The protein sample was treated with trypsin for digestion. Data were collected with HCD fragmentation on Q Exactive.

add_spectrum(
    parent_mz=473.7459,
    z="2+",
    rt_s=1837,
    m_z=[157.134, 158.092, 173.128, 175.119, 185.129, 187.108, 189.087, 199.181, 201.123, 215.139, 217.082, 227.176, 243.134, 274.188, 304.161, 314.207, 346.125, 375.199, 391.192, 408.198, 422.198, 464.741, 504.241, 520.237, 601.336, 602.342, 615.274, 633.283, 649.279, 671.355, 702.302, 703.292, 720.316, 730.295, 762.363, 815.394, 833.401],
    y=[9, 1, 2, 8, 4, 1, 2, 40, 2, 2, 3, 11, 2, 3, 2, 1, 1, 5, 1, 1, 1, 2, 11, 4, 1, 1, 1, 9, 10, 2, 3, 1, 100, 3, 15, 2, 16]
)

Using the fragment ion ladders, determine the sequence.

Precursor (2+) at m/z 473.7459: neutral mass 945.477 Da.

y ions in order from the C-terminus, measured from water plus a proton (19.018):
y1 175.119: +156.101 = R
y2 304.161: +129.042 = E
y3 375.199: +71.038 = A
y4 504.241: +129.042 = E
y5 633.283: +129.042 = E
y6 720.316: +87.033 = S
y7 833.401: +113.085 = L/I
The last y ion falls 113.08 short of MH+, which corresponds to L/I

b ladder (N-terminus first), start = proton (1.007):
b2 227.176: +226.169 = a gap consistent with L/I + L/I
b3 314.207: +87.031 = S

The match is the peptide LLSEEAER. Its calculated mass is 945.477 Da. The ladders do not distinguish L from I.

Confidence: 99%
Assignments: 158.092 -> y1-NH3, 173.128 -> int LS-CO, 175.119 -> y1, 189.087 -> int SE-CO, 199.181 -> a2, 201.123 -> int LS, 217.082 -> int SE, 227.176 -> b2, 304.161 -> y2, 314.207 -> b3, 346.125 -> int SEE, 375.199 -> y3, 408.198 -> y7-H2O++, 464.741 -> precursor-H2O++, 504.241 -> y4, 615.274 -> y5-H2O, 633.283 -> y5, 702.302 -> y6-H2O, 703.292 -> y6-NH3, 720.316 -> y6, 815.394 -> y7-H2O, 833.401 -> y7